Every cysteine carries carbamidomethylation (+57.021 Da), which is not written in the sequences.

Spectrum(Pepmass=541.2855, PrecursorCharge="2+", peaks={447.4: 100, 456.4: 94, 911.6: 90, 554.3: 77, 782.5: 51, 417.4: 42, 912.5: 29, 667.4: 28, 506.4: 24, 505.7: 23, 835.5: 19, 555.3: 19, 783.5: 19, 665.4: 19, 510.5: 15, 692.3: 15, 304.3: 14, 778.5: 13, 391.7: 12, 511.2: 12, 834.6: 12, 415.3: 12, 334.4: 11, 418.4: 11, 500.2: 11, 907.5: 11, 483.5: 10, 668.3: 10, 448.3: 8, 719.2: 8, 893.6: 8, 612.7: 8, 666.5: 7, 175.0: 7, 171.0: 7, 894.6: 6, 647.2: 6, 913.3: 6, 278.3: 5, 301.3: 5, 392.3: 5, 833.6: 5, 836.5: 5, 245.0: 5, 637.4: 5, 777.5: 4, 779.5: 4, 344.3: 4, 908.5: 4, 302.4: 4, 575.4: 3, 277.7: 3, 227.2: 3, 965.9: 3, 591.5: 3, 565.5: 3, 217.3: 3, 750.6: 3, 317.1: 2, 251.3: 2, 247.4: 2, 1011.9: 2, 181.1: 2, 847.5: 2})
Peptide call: AVEDLHLER (prob. 0.99)
Modifications: none; Calculated mass: 1080.5564 Da; Precursor error: +0.1 ppm; Explained intensity: 70%; Backbone bonds with an ion: 7 of 8; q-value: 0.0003
Peak labels: y2 304.3, y5++ 334.4, b4 415.3, y3 417.4, y3 13C 418.4, y7-H2O++ 447.4, y7++ 456.4, y4 554.3, y4 13C 555.3, a6 637.4, b6 665.4, b6 13C 666.5, y5 667.4, y5 13C 668.3, b7 778.5, b7 13C 779.5, y6 782.5, y6 13C 783.5, y7-H2O 893.6, b8 907.5, b8 13C 908.5, y7 911.6, y7 13C 912.5

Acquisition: Digest: trypsin. Acquisition instrument: LTQ Orbitrap Velos. Low-resolution MS/MS; allow 0.5 m/z on fragment masses.